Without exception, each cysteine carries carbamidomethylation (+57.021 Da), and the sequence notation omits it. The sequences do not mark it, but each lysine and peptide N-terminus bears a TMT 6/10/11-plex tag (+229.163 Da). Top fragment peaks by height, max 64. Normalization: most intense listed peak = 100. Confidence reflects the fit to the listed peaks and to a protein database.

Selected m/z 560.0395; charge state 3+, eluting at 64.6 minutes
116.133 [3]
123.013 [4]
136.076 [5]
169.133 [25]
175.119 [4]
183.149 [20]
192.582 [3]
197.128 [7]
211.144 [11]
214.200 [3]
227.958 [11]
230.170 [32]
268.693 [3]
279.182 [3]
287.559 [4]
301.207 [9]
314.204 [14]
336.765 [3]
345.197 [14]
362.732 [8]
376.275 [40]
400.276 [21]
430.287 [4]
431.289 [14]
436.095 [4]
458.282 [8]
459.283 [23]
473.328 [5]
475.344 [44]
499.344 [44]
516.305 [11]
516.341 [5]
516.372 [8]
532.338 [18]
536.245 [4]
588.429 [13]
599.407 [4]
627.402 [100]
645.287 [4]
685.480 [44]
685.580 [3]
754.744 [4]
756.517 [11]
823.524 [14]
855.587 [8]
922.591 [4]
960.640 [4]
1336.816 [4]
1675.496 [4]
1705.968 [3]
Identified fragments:
ion	m/z
y1	376.275
y2	475.344
y3	588.429
y4	685.480
y5	756.517
y6	855.587
b1	301.207
b2	400.276
b3	499.344
b4	627.402
b6	823.524
b7	922.591
a4	599.407
internal PV-CO	169.133
internal PI-CO	183.149
internal PV	197.128
internal PI	211.144
cleaved tag	230.170
Match: AVVQPVVAPIVK (firm)
Precursor mass error: +0.5 ppm | Share of listed intensity explained: 68% | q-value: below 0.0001

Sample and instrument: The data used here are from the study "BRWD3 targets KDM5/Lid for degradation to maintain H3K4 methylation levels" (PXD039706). Sample source (organism): Drosophila melanogaster. The sample: material: embryos; time: 18-24 h after egg laying; extract: anti-HA immunoprecipitation; mixed conditions: BRWD3-HA IP and Oregon-R control IP, 3 replicates each. The peptides come from proteins digested with trypsin. Recorded with HCD fragmentation (instrument: Orbitrap Fusion).